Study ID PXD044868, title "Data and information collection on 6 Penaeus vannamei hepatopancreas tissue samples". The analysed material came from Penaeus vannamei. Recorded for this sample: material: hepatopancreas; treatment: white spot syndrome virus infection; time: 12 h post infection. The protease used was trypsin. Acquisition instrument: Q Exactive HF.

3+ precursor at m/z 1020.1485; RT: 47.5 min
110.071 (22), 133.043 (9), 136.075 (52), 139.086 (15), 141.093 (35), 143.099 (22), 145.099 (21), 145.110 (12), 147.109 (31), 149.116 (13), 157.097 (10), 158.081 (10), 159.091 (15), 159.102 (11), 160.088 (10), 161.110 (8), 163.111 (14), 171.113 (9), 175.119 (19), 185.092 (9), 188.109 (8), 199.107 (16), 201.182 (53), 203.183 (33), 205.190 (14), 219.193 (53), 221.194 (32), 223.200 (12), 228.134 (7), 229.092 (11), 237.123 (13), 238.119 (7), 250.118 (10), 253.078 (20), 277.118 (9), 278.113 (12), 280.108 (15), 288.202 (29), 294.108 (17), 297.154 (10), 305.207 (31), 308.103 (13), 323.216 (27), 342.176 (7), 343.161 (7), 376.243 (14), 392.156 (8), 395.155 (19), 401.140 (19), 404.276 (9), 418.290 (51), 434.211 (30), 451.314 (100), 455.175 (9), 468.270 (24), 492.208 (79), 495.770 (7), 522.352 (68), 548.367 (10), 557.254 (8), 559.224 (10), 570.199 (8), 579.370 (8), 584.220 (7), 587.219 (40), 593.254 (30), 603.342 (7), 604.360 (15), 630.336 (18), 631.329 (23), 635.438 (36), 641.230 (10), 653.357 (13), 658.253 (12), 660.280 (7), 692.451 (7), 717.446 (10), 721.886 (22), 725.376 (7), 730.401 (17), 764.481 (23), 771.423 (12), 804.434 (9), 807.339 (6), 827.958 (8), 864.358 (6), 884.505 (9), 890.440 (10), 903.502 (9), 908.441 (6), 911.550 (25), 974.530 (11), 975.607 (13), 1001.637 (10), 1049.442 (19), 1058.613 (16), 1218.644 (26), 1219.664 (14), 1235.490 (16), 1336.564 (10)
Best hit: NYRPVC(cam)GSDGETYNNIC(cam)FFEIAK(itraq8) (very high)
Modifications: carbamidomethylation on C6, carbamidomethylation on C17 and an iTRAQ 8-plex tag on K23
Intensity explained: 28%
Protein's organism: Penaeus vannamei
Order not shown by the fragments: N1-Y2, P4-V5, C6-D9, G10-E11, Y13-N14
Assignments:
451.31	y1
522.35	y2
136.08	immonium Y
635.44	y3
434.21	b3
1218.64	y7
911.55	y5
764.48	y4
1049.44	b9
630.34	b5
1235.49	b11
1058.61	y6
278.11	b2
1336.56	b12
250.12	a2
133.04	immonium C(cam)
455.18	internal C(cam)FF
392.16	internal YNN
584.22	internal C(cam)FFE
660.28	b12-NH3++
342.18	internal NNI
864.36	b15++
807.34	b14++